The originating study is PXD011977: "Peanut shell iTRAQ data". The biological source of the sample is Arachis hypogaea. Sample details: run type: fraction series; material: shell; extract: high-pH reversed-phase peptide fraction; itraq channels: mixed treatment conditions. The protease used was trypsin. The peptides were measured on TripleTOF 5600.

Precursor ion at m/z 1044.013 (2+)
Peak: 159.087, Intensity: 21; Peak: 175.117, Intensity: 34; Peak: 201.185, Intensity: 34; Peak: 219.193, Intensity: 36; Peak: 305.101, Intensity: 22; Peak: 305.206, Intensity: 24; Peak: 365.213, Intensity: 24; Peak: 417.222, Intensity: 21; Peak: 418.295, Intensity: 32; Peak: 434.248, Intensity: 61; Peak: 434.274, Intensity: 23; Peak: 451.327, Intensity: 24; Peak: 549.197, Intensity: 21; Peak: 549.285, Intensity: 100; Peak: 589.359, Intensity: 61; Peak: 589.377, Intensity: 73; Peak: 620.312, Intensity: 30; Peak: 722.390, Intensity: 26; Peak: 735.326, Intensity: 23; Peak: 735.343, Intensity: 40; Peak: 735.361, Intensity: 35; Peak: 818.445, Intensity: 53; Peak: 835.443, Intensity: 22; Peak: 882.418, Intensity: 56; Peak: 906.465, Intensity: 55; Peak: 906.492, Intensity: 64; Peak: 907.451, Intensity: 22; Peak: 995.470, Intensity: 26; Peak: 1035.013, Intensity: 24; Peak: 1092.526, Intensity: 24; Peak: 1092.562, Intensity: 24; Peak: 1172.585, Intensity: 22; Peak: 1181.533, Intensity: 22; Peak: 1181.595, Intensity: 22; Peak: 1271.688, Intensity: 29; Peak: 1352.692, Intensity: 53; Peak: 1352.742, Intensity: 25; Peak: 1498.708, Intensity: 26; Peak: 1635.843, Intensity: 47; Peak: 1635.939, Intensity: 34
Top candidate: [iTRAQ8plex]-EDADFLADAMDLTLSR
ID confidence: confident
Formula: C82[13C]7H143N22[15N]O32S
Explained intensity: 41%
Bond coverage: 10 of 15
Taxon: Arachis hypogaea
Precursor neutral mass: 2086.011 Da
Residues whose order the peaks leave open: A7-D8, M10-D11, L12-S15
Fragment ions:
175.117: y1
589.359: y5
835.443: y7
906.465: y8
1092.526: y10
1352.692: y12
434.248: b1
549.285: b2
620.312: b3
735.343: b4
882.418: b5
1181.533: b8
1035.013: precursor-H2O++